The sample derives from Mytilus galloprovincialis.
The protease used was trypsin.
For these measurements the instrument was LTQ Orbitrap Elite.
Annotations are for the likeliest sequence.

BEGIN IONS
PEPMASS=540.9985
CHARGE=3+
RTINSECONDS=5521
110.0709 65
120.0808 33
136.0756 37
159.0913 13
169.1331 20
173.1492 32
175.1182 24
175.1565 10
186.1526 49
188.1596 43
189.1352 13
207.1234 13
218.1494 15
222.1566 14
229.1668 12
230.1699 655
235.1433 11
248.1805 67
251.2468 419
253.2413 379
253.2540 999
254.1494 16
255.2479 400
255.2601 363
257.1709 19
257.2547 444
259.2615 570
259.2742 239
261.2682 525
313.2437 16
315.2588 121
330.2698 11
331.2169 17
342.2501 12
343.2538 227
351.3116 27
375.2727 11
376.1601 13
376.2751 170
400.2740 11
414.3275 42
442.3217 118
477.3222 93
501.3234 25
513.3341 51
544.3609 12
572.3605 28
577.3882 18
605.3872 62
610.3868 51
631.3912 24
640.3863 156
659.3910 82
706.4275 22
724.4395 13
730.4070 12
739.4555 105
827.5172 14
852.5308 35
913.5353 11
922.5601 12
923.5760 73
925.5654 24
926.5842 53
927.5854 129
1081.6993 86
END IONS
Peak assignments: 110.0709 immonium H, 230.1699 intact tag, 257.1709 y2(2+), 315.2588 a1, 343.2538 b1, 376.2751 y1, 400.2740 b2, 501.3234 b3, 513.3341 y2, 544.3609 a4, 572.3605 b4, 610.3868 y3, 659.3910 b5
Top hit: (tmt)-LGTASPVGVPHK(tmt)
Estimated confidence: 90%
PTMs: a TMT 6/10/11-plex tag on the N-terminus and a TMT 6/10/11-plex tag on K12 | Molecular formula: C68[13C]8H127N17[15N]2O19 | Calculated monoisotopic mass: 1619.9765 Da | Intensity explained: 20% | Cleavages seen: 8 of 11 | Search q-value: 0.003 | Source protein: Steroid 21-hydroxylase (MGAL_10B066573, A0A8B6E861) | Position in protein: 367-378 | Protein's organism: Mytilus galloprovincialis | Neutral mass: 1619.974 Da